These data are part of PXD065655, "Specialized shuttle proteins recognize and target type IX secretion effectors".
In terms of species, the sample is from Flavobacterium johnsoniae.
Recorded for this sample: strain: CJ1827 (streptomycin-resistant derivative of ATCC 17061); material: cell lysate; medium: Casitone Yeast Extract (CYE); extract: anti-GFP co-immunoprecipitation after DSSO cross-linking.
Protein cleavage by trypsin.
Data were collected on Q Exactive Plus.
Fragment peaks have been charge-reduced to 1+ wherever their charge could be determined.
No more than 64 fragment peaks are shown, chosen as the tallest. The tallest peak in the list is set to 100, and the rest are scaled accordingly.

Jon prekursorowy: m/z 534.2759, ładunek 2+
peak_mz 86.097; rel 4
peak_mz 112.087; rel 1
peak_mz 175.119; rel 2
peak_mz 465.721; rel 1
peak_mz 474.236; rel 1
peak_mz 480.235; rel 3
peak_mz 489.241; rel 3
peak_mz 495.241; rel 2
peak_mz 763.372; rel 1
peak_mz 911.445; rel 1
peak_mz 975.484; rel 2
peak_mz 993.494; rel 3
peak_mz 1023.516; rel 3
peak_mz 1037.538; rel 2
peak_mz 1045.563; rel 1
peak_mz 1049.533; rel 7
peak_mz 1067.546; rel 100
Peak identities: none
Sequence: no reliable match
Neutral mass: 1066.537 Da